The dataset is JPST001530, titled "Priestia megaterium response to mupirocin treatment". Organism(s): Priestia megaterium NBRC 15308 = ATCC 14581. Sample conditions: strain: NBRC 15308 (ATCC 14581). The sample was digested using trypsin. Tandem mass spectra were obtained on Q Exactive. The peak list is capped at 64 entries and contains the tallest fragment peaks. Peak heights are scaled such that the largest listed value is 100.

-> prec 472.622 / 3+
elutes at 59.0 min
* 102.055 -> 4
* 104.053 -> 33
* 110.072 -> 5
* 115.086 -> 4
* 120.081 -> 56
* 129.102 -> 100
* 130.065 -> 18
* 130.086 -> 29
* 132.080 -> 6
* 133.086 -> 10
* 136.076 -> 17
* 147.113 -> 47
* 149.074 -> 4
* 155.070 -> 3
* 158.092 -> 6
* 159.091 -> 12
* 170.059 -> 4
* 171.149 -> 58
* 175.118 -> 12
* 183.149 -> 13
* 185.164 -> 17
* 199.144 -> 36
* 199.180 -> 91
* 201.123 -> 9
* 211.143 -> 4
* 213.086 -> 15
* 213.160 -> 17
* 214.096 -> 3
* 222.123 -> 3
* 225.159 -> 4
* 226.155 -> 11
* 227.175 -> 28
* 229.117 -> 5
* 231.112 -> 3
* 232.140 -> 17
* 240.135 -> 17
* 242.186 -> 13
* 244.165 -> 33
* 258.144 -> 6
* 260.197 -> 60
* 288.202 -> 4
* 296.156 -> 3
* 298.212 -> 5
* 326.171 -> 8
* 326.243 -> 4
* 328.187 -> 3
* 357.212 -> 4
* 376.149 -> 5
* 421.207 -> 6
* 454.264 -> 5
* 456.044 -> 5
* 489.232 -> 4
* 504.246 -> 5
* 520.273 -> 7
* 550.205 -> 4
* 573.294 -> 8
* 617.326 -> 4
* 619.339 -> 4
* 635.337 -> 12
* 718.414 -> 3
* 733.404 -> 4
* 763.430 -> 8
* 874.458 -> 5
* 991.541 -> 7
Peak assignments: 129.102 is y1-H2O, 199.180 is a2, 260.197 is y2, 147.113 is y1, 130.086 is y1-NH3, 227.175 is b2, 136.076 is Y immonium, 242.186 is y2-H2O, 635.337 is y5, 326.171 is int(PDL), 763.430 is y6, 520.273 is int(VEKY), 991.541 is y8, 421.207 is int(EKY), 298.212 is int(VVV), 376.149 is int(YPD), 454.264 is y4-H2O, 504.246 is int(KYPD), 874.458 is y7-H2O, 489.232 is int(YPDL), 102.055 is E immonium, 326.243 is b3, 357.212 is y3-H2O, 617.326 is y5-H2O, 328.187 is int(VVE)
Peptide: LLVVVEKYPDLK 0.99
Elemental formula: C68H114N14O18 | Explained intensity: 50% | Bond coverage: 7 of 11 | Taxon: Priestia megaterium